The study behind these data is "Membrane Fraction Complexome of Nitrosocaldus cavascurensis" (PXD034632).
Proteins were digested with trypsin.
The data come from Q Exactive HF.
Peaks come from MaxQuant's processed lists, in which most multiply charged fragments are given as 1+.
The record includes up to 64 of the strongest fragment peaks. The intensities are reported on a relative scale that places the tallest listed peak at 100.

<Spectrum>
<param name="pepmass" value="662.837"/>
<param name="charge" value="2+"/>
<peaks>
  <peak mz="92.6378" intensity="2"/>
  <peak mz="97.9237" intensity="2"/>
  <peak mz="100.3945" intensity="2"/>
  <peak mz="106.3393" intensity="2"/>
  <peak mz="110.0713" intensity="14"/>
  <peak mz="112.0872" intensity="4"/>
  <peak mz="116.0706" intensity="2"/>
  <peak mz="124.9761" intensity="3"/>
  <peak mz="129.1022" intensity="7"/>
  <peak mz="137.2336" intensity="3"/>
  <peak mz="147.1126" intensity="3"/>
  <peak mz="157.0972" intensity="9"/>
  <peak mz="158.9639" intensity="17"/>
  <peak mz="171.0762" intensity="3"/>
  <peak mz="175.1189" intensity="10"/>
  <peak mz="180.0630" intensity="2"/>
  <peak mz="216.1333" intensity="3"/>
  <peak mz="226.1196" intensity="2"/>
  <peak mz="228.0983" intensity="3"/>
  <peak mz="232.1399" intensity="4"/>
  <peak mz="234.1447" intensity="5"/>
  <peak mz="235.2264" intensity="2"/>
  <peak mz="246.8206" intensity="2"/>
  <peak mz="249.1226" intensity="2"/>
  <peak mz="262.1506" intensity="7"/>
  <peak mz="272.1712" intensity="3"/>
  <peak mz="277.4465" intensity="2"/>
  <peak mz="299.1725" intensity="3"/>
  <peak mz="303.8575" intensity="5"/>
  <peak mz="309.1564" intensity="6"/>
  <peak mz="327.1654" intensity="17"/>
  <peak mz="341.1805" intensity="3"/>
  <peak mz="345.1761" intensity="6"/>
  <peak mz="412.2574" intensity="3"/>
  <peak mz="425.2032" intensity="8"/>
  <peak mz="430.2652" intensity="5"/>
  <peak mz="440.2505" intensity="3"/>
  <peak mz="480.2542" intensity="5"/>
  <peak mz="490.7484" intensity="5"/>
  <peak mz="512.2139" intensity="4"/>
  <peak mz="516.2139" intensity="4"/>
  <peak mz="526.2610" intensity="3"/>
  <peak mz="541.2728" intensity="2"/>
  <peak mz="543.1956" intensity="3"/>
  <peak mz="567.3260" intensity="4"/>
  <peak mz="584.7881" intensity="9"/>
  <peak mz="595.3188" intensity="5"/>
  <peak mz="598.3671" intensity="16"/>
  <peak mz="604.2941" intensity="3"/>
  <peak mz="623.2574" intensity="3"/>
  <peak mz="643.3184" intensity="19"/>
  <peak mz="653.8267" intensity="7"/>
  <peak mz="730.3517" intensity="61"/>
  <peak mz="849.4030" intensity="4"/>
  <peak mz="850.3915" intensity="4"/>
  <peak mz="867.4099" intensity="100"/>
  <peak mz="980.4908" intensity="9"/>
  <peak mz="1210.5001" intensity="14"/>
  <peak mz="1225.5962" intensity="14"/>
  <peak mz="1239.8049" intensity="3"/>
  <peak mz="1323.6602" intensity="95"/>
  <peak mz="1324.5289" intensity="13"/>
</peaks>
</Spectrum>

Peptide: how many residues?
A total of 12 residues.

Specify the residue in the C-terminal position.
R (arginine).

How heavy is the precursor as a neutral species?
1323.659 Da, calculated as (m/z − 1.00728) × 2.

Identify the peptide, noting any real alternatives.
VGSTIHSYTFGR
ID confidence: 99%

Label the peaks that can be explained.
867.4099 [y7] | 730.3517 [y6] | 643.3184 [y5] | 327.1654 [b4-H2O] | 1225.5962 [y11] | 110.0713 [imm. H] | 175.1189 [y1] | 980.4908 [y8] | 157.0972 [b2] | 584.7881 [y10^2] | 425.2032 [y7-H2O^2] | 653.8267 [p-H2O^2] | 129.1022 [a2] | 345.1761 [b4] | 595.3188 [b6] | 480.2542 [y4] | 490.7484 [y8^2] | 850.3915 [y7-NH3] | 232.1399 [y2] | 567.3260 [a6] | 849.4030 [y7-H2O] | 112.0872 [imm. R-NH3] | 440.2505 [b5-H2O] | 604.2941 [y11-H2O^2] | 216.1333 [a3] | 226.1196 [b3-H2O] | 541.2728 [y9^2] | 249.1226 [int(TF)]

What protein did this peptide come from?
Glucose/Sorbosone dehydrogenase domain-containing protein (NCAV_0605, A0A2K5AQ60), residues 570 to 581.

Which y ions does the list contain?
y1, y2, y4, y5, y6, y7, y8, y9, y10 and y11.

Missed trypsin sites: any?
Zero.